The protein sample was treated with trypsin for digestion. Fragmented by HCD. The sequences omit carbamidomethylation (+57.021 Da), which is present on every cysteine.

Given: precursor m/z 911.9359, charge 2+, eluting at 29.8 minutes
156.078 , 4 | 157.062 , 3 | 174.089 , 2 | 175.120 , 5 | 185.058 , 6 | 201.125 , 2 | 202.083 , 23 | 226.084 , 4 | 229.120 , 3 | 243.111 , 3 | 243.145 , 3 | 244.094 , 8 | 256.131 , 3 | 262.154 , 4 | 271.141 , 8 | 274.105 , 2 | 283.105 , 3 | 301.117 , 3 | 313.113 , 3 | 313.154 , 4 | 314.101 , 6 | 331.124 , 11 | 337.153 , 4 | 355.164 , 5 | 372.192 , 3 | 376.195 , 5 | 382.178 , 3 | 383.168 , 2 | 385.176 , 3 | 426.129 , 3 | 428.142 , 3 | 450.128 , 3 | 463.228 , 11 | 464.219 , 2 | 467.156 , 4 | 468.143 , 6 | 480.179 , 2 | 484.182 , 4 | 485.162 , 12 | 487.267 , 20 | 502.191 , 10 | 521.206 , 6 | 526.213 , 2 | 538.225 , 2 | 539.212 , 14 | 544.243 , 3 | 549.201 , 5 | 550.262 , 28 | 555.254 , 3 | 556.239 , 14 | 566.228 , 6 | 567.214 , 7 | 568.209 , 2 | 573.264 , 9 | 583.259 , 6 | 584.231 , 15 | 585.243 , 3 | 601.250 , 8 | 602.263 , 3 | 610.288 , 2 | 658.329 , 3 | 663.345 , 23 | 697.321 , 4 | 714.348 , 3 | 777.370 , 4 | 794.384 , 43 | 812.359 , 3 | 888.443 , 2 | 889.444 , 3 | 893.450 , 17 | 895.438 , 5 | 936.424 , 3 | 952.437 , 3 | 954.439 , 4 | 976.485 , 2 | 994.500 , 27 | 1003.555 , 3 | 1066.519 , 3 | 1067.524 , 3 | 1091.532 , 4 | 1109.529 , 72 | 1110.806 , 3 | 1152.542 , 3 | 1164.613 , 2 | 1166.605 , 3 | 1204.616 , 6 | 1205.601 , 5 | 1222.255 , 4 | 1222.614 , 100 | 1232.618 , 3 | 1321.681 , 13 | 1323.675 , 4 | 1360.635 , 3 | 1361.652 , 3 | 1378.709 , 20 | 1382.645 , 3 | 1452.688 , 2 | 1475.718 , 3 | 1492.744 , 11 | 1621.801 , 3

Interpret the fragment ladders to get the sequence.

The neutral mass is 1821.857 Da for the 2+ precursor at m/z 911.9359.

y ions read from the C-terminal end; the starting point is water plus a proton (19.018):
y1 175.120: +156.102 = R
y2 262.154: +87.034 = S
y3 376.195: +114.041 = N
y4 463.228: +87.033 = S
y5 550.262: +87.034 = S
y6 663.345: +113.083 = L/I
y7 794.384: +131.039 = M
y8 893.450: +99.066 = V
y9 994.500: +101.050 = T
y10 1109.529: +115.029 = D
y11 1222.614: +113.085 = L/I
y12 1321.681: +99.067 = V
y13 1378.709: +57.028 = G
y14 1492.744: +114.035 = N
y15 1621.801: +129.057 = E
The whole peptide (MH+) lies 201.06 above the last y ion, matching a gap that fits N + S (order open)

b series from the N-terminal end, starting value H+ (1.007):
b2 202.083: +201.076 = a gap that fits N + S (order open)
b3 331.124: +129.041 = E
b5 502.191: +171.067 = a gap that fits G + N (order open)
b7 714.348: +212.157 = a gap that fits L/I + V (order open)
b? 1360.635: +646.287 = an unassigned stretch

So far the sequence reads [201.076]ENGVLDTVMLSSNSR, with masses in place of the unread parts. L = Leu or Ile.

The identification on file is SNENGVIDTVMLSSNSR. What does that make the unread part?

201.076: SN, 201.075 by calculation
Calculated mass 1821.853 Da; observed 1821.857 Da.

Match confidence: 0.99
Peak annotations:
a2 174.089
y1 175.120
b2-NH3 185.058
internal TV 201.125
b2 202.083
internal NE-H2O 226.084
internal ID 229.120
internal NE 244.094
y2 262.154
internal NGV 271.141
internal ENG-H2O 283.105
internal ENG 301.117
b3-H2O 313.113
b3-NH3 314.101
b3 331.124
y3 376.195
b4-NH3 428.142
y4 463.228
b5-H2O 484.182
b5-NH3 485.162
b5 502.191
y5 550.262
b6-NH3 584.231
y6 663.345
b7-NH3 697.321
b7 714.348
y7 794.384
y8 893.450
y9-H2O 976.485
y9 994.500
y10-H2O 1091.532
y10 1109.529
y11-H2O 1204.616
y11-NH3 1205.601
y11 1222.614
y12 1321.681
b13 1360.635
y13 1378.709
y14-NH3 1475.718
y14 1492.744
y15 1621.801